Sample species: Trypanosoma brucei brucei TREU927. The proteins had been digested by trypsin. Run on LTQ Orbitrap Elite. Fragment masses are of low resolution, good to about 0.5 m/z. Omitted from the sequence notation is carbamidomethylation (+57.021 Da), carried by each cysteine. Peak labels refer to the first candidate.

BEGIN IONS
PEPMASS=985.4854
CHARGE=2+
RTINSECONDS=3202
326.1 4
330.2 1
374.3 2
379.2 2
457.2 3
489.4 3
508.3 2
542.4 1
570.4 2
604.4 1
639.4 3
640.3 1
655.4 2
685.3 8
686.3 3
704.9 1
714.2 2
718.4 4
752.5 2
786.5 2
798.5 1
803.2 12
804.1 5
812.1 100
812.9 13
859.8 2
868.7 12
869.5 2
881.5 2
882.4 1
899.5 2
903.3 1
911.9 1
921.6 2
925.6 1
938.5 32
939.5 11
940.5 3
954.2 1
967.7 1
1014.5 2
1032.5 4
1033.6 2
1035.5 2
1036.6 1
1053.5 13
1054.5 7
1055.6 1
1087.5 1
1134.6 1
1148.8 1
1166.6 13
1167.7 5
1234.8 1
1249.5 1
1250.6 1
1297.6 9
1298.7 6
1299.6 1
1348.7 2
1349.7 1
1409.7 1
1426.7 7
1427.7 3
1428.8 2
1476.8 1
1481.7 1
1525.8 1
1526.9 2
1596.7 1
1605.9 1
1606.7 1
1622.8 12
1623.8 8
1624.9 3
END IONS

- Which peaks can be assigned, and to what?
  y3 +VKK 374.3
y4 +D 489.4
y6 +ND 718.4
y7 +Y 881.5
y8 +G 938.5
y9 +D 1053.5
y10 +L 1166.6
y11 +M 1297.6
y12 +E 1426.7
y14 +PV 1622.8
y14^2 812.1
y15^2 +I 868.7
b9 1032.5
b13 1481.7
b14 +D 1596.7
y14-H2O^2 803.2
y7+i 882.4
y8+i 939.5
b9+i 1033.6
y9+i 1054.5
y10+i 1167.7
y11+i 1298.7
y12+i 1427.7
y14+i 1623.8

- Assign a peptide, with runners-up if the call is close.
  FSIPVEMLDGYNDDVKK (prob. 99%)

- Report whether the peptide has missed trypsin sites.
  Number missed: 1, directly after K16.